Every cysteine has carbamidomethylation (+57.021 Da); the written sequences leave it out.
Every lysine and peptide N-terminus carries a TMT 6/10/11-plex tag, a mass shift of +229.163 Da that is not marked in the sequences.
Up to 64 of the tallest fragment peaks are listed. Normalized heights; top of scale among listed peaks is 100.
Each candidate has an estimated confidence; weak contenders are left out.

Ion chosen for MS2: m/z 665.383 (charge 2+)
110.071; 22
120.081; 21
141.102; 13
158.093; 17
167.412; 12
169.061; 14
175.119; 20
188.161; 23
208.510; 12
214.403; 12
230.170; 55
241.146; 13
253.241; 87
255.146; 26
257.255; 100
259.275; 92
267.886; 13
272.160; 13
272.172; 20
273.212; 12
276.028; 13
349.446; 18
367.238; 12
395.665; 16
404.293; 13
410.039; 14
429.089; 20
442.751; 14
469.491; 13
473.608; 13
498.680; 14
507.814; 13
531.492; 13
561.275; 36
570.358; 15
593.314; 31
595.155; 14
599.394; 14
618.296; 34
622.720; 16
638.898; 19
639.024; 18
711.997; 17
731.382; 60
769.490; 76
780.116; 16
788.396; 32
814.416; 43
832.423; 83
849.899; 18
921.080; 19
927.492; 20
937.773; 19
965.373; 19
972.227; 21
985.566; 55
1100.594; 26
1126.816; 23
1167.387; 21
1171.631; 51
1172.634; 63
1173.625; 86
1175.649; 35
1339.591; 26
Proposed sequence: DTDGLTILPR, probability 99%
Modified residues: only the fixed ones | Calculated monoisotopic mass: 1328.7503 Da | Intensity explained: 32% | Bond coverage: 7 of 9 | Source protein: Alanine--tRNA ligase (MGAL_10B044432, A0A8B6C9A5) | Residues: 225-234
Peak assignments:
175.119 y1+
272.172 y2+
599.394 y5+
769.490 y7+
985.566 y9+
561.275 b3+
618.296 b4+
731.382 b5+
832.423 b6+
158.093 y1-NH3+
255.146 y2-NH3+
814.416 b6-H2O+
927.492 b7-H2O+
272.160 GLT internal
230.170 tag ion

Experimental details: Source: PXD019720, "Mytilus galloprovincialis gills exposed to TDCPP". The sample comes from Mytilus galloprovincialis. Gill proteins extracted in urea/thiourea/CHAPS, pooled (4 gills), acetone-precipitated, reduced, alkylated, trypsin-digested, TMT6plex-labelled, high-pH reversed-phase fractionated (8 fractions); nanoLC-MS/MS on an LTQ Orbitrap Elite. The sample: run type: fraction series; material: gills; mixed conditions: control, solvent control (acetone) and TDCPP 10 µg/L at 7 and 28 days; extract: high pH reversed-phase peptide fraction; fraction: fraction 3. The peptides result from digestion with trypsin. Acquisition instrument: LTQ Orbitrap Elite.